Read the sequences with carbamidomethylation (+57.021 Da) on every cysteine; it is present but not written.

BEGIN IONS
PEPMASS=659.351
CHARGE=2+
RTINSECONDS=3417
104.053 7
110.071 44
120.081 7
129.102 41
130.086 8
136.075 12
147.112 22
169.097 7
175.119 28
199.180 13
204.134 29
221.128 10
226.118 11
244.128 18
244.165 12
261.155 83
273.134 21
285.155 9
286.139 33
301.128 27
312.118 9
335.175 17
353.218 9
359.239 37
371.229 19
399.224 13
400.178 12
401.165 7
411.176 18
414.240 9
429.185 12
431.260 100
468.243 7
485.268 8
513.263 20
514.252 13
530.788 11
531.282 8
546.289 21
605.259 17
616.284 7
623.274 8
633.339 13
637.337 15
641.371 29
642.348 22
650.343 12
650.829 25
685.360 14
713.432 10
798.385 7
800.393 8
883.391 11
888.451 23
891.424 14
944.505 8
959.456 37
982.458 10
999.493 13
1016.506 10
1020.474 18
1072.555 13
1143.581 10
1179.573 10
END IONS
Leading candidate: TFLRDNPDLAR 0.99
Modifications: none
Elemental formula: C57H92N18O18
Monoisotopic mass: 1316.6837 Da
Intensity explained: 18%
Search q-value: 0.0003
Observed mass: 1316.687 Da
Peak identities:
y3 359.239
b8 959.456
y1 175.119
parent-NH3(2+) 650.829
y6 685.360
b9 1072.555
b5 633.339
parent-H2O(2+) 650.343
a2 221.128
b10 1143.581
y7 800.393
immonium F 120.081
Likely interfering peptide: HYQPDEIVMGK [z=2] - y1 147.112, y2 204.134, b2 301.128, y3 335.175, b7 883.391, y8 888.451, b8 982.458, y9 1016.506, y10 1179.573

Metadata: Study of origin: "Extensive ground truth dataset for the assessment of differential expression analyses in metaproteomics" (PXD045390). enzyme=trypsin. Setup: Orbitrap Exploris 480, HCD.